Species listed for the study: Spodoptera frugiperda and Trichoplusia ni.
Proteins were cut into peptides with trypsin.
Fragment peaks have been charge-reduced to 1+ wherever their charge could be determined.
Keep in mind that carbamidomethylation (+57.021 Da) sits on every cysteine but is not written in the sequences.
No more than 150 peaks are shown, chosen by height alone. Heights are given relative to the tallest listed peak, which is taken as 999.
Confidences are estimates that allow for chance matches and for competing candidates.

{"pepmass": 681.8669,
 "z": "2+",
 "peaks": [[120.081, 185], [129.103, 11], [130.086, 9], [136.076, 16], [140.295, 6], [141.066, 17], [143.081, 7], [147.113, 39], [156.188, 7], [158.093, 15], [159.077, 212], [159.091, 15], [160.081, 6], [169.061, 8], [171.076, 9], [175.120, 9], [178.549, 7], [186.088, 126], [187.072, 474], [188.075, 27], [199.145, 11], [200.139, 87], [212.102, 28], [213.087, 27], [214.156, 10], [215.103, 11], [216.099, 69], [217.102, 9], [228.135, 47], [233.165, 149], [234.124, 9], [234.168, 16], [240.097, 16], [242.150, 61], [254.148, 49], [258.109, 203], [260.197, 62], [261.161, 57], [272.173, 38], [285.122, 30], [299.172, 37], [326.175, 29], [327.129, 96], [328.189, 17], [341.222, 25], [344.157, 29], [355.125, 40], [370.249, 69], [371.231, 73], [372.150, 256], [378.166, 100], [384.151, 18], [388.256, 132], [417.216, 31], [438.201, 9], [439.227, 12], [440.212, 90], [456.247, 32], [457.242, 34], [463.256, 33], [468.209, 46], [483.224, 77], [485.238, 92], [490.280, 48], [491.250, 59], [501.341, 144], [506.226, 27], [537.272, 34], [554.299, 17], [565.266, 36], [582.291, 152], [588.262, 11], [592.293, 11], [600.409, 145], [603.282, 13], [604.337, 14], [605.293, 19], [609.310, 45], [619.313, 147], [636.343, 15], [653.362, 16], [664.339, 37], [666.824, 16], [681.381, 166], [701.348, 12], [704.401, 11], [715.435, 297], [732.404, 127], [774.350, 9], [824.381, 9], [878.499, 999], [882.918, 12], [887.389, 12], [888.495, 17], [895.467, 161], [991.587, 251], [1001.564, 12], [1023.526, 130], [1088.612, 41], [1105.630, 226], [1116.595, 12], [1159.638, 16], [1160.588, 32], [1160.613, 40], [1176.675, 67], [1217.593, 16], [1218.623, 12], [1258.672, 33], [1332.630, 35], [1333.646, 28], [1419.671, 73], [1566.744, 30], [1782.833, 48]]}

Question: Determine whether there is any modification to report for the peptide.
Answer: Negative.

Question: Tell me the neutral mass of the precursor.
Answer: 1361.719 Da, i.e. (m/z − 1.00728) × 2.

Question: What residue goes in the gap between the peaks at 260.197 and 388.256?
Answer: The interval measures 128.059 and matches glutamine (Q), residue mass 128.059.

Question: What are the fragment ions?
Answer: y(1)-H2O 129.103, y(1)-NH3 130.086, immonium Y 136.076, int AA 143.081, y(1) 147.113, int AN-CO 158.093, a(2) 159.077, a(2) iso1 160.081, b(2)-H2O 169.061, int AN 186.088, b(2) 187.072, b(2) iso1 188.075, int NI-CO 200.139, int IQ-CO 214.156, int DV 215.103, int NI 228.135, b(3)-H2O 240.097, int IQ 242.150, b(3) 258.109, y(2) 260.197, int ANI 299.172, int DVI 328.189, a(4) 344.157, b(4)-NH3 355.125, y(3)-NH3 371.231, b(4) 372.150, int YDV 378.166, y(3) 388.256, int DVIQ 456.247, a(5) 457.242, b(5)-NH3 468.209, b(5) 485.238, int IYDV 491.250, y(4) 501.341, int NIYD 506.226, y(5) 600.409, y(6) 715.435, y(7) 878.499, y(8) 991.587, y(9) 1105.630, y(10)-NH3 1159.638

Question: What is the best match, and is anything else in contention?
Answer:
#1 DAANIYDVIQLK - high

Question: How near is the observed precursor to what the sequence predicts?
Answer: A theoretical m/z of 681.8668 puts the error at +0.1 ppm.